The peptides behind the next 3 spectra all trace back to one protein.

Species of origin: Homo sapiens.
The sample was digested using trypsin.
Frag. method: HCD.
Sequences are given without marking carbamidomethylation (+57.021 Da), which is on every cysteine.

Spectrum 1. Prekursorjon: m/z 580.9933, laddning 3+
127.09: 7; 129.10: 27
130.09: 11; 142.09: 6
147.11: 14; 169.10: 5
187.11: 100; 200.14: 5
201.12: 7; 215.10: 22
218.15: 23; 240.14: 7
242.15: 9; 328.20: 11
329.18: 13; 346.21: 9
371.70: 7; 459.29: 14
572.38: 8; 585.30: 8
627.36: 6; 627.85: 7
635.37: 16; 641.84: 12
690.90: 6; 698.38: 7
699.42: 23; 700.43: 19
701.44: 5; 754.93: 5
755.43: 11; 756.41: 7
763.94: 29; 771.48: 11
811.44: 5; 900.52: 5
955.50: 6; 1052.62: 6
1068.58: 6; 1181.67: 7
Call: DVEKNRVEAGALLQAK - 99%
Annotation: y1-18 at 129.10 | y1-17 at 130.09 | y1 at 147.11 | a2 at 187.11 | y2-18 at 200.14 | y2-17 at 201.12 | b2 at 215.10 | y2 at 218.15 | internal LQ at 242.15 | y3-18 at 328.20 | y3-17 at 329.18 | y3 at 346.21 | b6^2+ at 371.70 | y4 at 459.29 | y5 at 572.38 | b11^2+ at 585.30 | y12^2+ at 635.37 | b12^2+ at 641.84 | y13-17^2+ at 690.90 | b13^2+ at 698.38 | y13^2+ at 699.42 | y14-18^2+ at 754.93 | y14-17^2+ at 755.43 | y14^2+ at 763.94 | y8 at 771.48 | y9 at 900.52

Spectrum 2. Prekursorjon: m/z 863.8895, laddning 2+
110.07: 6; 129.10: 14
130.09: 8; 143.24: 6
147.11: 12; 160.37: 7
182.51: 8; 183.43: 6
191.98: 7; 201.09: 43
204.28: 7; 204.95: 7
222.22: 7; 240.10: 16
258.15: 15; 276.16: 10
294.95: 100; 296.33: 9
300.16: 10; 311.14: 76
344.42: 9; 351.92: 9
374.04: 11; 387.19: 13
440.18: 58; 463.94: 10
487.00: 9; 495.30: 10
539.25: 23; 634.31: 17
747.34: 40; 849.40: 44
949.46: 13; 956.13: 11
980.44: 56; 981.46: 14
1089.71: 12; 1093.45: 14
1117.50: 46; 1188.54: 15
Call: (-17.03)-QQAEVAHMSQTQEEK - 99%
Annotation: imm H at 110.07 | y1-18 at 129.10 | y1-17 at 130.09 | y1 at 147.11 | internal AE at 201.09 | b2 at 240.10 | y2-18 at 258.15 | y2 at 276.16 | internal AEV at 300.16 | b3 at 311.14 | y3-18 at 387.19 | b4 at 440.18 | b5 at 539.25 | y5 at 634.31 | b7 at 747.34 | y7 at 849.40 | y8 at 980.44 | y9 at 1117.50 | y10 at 1188.54

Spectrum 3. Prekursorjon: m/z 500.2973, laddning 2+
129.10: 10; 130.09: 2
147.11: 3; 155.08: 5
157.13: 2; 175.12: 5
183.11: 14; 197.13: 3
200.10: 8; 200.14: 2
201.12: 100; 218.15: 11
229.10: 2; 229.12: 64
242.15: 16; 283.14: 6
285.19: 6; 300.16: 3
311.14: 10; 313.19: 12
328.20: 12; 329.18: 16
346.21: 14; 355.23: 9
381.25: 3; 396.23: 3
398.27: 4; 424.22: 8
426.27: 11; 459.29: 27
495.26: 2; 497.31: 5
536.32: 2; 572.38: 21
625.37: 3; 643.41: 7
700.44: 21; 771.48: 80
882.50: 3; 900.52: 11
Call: VEAGALLQAK - 99%
Annotation: y1-18 at 129.10 | y1-17 at 130.09 | y1 at 147.11 | internal QA at 200.10 | y2-18 at 200.14 | a2 at 201.12 | y2 at 218.15 | b2 at 229.12 | internal LQ at 242.15 | b3 at 300.16 | internal LQA at 313.19 | y3-18 at 328.20 | y3-17 at 329.18 | y3 at 346.21 | internal LLQ at 355.23 | internal ALLQ at 426.27 | y4 at 459.29 | y5 at 572.38 | y6 at 643.41 | y7 at 700.44 | y8 at 771.48 | y9-18 at 882.50 | y9 at 900.52

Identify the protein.
Phakinin (BFSP2, Q13515).

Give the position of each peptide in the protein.
DVEKNRVEAGALLQAK (282-297), VEAGALLQAK (288-297), QQAEVAHMSQTQEEK (298-312).

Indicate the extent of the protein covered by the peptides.
The protein has 415 residues and they cover 31 of them (7%).